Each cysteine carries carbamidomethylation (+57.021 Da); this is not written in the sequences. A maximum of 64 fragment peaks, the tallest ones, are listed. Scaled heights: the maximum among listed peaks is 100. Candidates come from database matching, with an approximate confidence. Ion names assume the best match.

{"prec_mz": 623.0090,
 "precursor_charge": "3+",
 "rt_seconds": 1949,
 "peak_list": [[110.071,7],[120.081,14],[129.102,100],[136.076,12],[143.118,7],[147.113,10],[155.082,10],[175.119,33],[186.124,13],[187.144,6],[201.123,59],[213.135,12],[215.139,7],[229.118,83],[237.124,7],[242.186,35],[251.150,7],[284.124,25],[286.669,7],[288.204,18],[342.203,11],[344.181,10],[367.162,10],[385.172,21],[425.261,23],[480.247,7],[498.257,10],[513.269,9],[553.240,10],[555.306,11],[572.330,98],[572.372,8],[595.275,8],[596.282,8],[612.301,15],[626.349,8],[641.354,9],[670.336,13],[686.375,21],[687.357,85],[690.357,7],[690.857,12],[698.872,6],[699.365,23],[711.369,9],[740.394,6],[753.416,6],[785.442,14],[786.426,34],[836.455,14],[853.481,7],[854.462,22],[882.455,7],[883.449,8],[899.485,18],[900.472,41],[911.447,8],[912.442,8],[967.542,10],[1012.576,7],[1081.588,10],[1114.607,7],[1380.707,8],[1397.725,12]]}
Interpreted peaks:
175.119	y1
288.204	y2
425.261	y3
213.135	y3(2+)
572.330	y4
286.669	y4(2+)
687.357	y5
344.181	y5(2+)
786.426	y6
900.472	y7
1114.607	y9
1397.725	y12
699.365	y12(2+)
229.118	b2
342.203	b3
753.416	b7
854.462	b8
967.542	b9
1081.588	b10
555.306	y4-NH3
670.336	y5-NH3
883.449	y7-NH3
690.357	y12-H2O(2+)
836.455	b8-H2O
201.123	a2
155.082	internal PG
187.144	internal TL-CO
215.139	internal TL
242.186	internal LK
251.150	internal HL
284.124	internal PGE
385.172	internal PGET
498.257	internal PGETL
612.301	internal PGETLN
110.071	immonium H
120.081	immonium F
690.857	y12-H2O(2+) M+1
Assignment: VELKPGETLNVN[Deamidated]FHLR
Estimated probability: 99%
Precursor error: +2.8 ppm | Bonds covered: 12 of 15 | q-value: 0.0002 | Protein: Complement C3 (C3, Q2UVX4) | Neutral mass: 1866.005 Da | Stretches of unproven order: V1-E2, P5-E7

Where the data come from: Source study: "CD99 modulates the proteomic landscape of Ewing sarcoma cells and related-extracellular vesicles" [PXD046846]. organism=Homo sapiens. Experimental condition: strain: TC-71; material: extracellular vesicles from cell culture medium; health: Ewing sarcoma; medium: IMDM with 10% vesicle-depleted fetal bovine serum; time: 24 h conditioning; extract: RIPA lysate, tryptic digest. The proteins had been digested by trypsin. Instrument: Q Exactive.